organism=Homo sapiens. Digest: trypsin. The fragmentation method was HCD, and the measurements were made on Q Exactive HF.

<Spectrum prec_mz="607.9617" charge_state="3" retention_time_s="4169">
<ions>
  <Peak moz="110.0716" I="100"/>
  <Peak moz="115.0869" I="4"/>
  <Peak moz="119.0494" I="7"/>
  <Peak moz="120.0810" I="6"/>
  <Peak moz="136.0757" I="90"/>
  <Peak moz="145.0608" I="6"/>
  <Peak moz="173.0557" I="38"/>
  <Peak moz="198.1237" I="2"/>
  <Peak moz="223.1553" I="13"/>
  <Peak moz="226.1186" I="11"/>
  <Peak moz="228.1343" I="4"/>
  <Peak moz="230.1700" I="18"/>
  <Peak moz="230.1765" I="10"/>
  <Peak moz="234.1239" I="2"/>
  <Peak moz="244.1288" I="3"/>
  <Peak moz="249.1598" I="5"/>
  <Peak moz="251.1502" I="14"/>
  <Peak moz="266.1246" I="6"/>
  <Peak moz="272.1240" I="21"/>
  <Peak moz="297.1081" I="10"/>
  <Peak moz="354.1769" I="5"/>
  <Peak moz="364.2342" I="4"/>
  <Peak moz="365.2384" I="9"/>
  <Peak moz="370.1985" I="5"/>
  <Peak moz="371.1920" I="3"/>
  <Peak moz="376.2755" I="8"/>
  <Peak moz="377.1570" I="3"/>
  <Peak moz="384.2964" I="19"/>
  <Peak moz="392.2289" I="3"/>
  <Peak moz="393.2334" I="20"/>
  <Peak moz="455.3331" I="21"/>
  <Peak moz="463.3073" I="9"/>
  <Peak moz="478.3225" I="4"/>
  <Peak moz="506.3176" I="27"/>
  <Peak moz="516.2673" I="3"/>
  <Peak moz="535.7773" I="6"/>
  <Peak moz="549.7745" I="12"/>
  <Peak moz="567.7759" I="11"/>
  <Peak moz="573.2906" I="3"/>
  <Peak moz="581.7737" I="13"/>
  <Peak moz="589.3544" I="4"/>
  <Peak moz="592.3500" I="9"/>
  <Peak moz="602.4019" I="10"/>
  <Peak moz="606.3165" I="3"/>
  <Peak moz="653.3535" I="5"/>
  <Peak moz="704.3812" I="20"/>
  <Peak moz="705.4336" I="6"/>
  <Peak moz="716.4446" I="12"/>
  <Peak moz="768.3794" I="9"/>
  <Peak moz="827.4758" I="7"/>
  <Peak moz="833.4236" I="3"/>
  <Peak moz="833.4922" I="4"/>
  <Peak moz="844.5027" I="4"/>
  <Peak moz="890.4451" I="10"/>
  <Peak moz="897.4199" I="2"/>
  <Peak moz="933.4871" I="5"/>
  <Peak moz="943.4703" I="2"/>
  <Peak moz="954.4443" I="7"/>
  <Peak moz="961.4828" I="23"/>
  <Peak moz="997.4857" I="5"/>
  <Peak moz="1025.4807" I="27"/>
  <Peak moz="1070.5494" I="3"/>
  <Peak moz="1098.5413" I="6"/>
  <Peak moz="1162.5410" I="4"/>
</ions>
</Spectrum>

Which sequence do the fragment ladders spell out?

The precursor appears at m/z 607.9617 with charge 3+; its neutral mass is 1820.863 Da.

The b ladder begins at 1.007 (a proton) and is read from the N-terminus:
b1 393.2334: +392.2261 = Y with the terminal +229.16
b2 506.3176: +113.0842 = L/I
b3 653.3535: +147.0359 = M(+15.99)
b4 768.3794: +115.0259 = D
b5 897.4199: +129.0405 = E
b6 954.4443: +57.0244 = G
b7 1025.4807: +71.0364 = A
b8 1162.5410: +137.0603 = H
Spacing between the final b ion and MH+ minus water: 641.32 = unidentified residues

That gives [TMT6plex]-YLM[Oxidation]DEGAH[gap 641.32]; these steps do not settle the rest. L is written for L/I.

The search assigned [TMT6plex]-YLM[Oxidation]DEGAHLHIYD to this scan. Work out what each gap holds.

641.32 Da is LHIYD, whose residues add up to 641.317.
Whole peptide: calculated 1820.861 Da, measured 1820.863.

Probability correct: 99%
Assigned peaks:
imm H	110.0716
imm Y	136.0757
int(HL-CO)	223.1553
cleaved tag	230.1700
int(HL)	251.1502
int(GAH)	266.1246
y2	297.1081
int(LHI)	364.2342
a1	365.2384
b1	393.2334
a2	478.3225
b2	506.3176
b8 2+	581.7737
b3-CH4SO	589.3544
b3	653.3535
b4-CH4SO	704.3812
b4	768.3794
b5-CH4SO	833.4236
b6-CH4SO	890.4451
b5	897.4199
b6	954.4443
b7-CH4SO	961.4828
a7	997.4857
b7	1025.4807
b8-CH4SO	1098.5413
b8	1162.5410